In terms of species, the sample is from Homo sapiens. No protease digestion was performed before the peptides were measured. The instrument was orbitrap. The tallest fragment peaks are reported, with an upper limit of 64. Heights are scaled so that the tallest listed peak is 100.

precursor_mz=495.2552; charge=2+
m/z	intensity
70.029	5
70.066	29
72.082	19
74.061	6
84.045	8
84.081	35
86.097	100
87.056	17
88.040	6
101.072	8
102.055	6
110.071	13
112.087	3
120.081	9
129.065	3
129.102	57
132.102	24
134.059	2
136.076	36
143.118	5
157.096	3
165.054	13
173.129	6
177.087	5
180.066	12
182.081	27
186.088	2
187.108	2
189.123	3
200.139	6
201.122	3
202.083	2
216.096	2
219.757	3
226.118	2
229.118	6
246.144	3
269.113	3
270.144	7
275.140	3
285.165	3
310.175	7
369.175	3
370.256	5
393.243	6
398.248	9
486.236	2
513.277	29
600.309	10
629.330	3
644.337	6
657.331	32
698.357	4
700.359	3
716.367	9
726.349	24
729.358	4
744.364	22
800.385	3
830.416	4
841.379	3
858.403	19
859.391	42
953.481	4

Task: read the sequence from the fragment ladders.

Given a precursor m/z of 495.2552 and a charge of 2+, the neutral mass equals 988.496 Da.

In the b series, reading runs from the N-terminus and begins at a proton (1.007):
b2 285.165: +284.158 = a gap (could be Q + R, in either order)
b3 398.248: +113.083 = L/I
b4 513.277: +115.029 = D
b5 600.309: +87.032 = S
b6 657.331: +57.022 = G
b7 744.364: +87.033 = S
b8 858.403: +114.039 = N
Delta (MH+ - H2O - last b): 113.09 = L/I

These steps get as far as {284.158}LDSGSNL, leaving the gaps open. L = Leu or Ile.

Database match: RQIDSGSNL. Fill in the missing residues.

Gap 284.158 -> RQ (284.160)
Total: 988.494 Da calculated, 988.496 Da from the precursor.

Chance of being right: 99%
Annotated peaks: 132.102: y1, 246.144: y2, 285.165: b2, 398.248: b3, 513.277: b4, 600.309: b5, 657.331: b6, 744.364: b7, 858.403: b8, 229.118: y2-NH3, 726.349: b7-H2O, 841.379: b8-NH3, 370.256: a3, 716.367: a7, 84.045: immonium Q-NH3, 86.097: immonium L/I, 87.056: immonium N, 88.040: immonium D, 101.072: immonium Q, 112.087: immonium R-NH3